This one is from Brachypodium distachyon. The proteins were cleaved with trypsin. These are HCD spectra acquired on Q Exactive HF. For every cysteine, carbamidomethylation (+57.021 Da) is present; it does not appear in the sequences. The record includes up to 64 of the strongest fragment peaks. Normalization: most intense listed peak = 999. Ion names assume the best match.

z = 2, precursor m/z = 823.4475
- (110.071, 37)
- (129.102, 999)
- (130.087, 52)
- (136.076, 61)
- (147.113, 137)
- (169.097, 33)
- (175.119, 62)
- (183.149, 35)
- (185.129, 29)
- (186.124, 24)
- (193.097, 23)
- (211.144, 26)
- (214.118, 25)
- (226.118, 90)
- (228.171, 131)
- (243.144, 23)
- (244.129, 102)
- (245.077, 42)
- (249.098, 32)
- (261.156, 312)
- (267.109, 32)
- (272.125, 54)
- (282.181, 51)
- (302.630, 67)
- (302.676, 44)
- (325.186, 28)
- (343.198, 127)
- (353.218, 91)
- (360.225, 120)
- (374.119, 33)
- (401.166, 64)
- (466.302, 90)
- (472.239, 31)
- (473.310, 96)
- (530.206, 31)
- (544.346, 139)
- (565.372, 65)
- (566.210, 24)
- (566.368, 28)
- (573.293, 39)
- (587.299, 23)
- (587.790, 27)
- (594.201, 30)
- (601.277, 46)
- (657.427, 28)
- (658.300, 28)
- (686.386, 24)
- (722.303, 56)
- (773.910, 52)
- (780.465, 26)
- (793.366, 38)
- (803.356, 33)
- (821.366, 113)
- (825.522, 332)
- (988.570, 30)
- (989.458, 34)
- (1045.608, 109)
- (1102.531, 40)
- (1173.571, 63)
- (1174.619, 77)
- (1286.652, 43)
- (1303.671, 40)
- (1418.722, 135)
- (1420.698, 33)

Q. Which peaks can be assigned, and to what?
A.
ion	m/z
y1+ +K	147.113
y2+ +N	261.156
y3+ +V	360.225
y4+ +L	473.310
y5+ +A	544.346
y6+ +I	657.427
y8+ +PA	825.522
y9+ +Y	988.570
y10+ +G	1045.608
y12+ +EE	1303.671
y13+ +D	1418.722
y14++ +K	773.910
b2+ +VK	228.171
b3+ +D	343.198
b4+ +E	472.239
b5+ +E	601.277
b6+ +G	658.300
b7+ +Y	821.366
b9+ +PA	989.458
b10+ +I	1102.531
b11+ +A	1173.571
b11++	587.299
b12+ +L	1286.652
y1-H2O+	129.102
y1-NH3+	130.087
y2-H2O+	243.144
y2-NH3+	244.129
b2-NH3+	211.144
b3-H2O+	325.186
b7-H2O+	803.356
internal PA	169.097
internal AI	185.129
internal VN-CO	186.124
internal VN	214.118
internal DE	245.077
internal PAI	282.181
internal PAIA	353.218
internal DEE	374.119
internal PAIAL	466.302
internal PAIALV	565.372
Y immonium	136.076

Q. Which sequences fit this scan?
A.
* VKDEEGYPAIALVNK 99%

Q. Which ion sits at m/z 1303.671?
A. The ion at m/z 1303.671 is y12+, corresponding to the last 12 residues (EEGYPAIALVNK), charge 1+.

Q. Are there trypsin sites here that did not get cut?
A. Total missed: 1 (after K2).

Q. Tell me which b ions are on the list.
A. b2, b3, b4, b5, b6, b7, b9, b10, b11 and b12.

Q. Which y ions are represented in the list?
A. y1, y2, y3, y4, y5, y6, y8, y9, y10, y12, y13 and y14.